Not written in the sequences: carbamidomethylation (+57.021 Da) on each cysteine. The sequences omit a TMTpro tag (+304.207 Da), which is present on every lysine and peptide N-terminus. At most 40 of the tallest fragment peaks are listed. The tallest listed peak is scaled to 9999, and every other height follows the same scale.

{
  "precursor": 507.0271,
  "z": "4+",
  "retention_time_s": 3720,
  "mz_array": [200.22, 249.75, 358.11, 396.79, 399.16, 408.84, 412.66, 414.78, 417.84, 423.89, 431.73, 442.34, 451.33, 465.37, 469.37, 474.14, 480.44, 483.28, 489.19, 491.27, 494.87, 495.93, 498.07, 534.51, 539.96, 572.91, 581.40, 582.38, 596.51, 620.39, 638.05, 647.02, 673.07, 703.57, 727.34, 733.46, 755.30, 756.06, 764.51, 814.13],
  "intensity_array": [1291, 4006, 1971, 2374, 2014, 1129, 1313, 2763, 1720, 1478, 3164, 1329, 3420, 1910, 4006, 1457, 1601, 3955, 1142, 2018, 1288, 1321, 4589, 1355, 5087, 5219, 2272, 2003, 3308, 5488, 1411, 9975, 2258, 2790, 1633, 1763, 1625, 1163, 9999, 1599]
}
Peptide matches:
  WELTILHTNDVHSR | 99%
Modified residues: only the fixed ones
Chemical formula: C84[13C]7H142N24[15N]2O26
Bond coverage: 10 of 13
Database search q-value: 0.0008
Organism: Homo sapiens
Neutral mass: 2024.079 Da
Residues the ladder does not order: N9-D10, H12-R14
Marked peaks: y_3++ 200.22 | y_4++ 249.75 | y_3 399.16 | y_7++ 414.78 | y_11+++ 431.73 | y_12+++ 469.37 | y_8++ 483.28 | b_1 491.27 | y_4 498.07 | y_9++ 539.96 | y_10++ 596.51 | b_2 620.39 | y_11++ 647.02 | y_12++ 703.57 | y_6 727.34 | b_3 733.46 | b_10++ 764.51 | b_11++ 814.13

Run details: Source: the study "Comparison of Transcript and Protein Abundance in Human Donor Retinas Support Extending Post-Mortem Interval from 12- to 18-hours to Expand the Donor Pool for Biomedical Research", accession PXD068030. The sample was sourced from Homo sapiens. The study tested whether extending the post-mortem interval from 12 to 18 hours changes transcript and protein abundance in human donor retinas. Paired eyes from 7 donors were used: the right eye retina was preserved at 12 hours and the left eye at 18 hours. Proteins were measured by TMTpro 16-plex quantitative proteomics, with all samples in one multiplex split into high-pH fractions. Experimental condition: material: retina (macular punch inferior to fovea); mixed in multiplex: post-mortem interval 12 h and 18 h, 7 donors; fraction: high pH fraction 30% acetonitrile. Protease used: trypsin. Peptides were fragmented with CID and the spectra were recorded on Orbitrap Eclipse. Expect fragment mass errors of up to 0.5 m/z.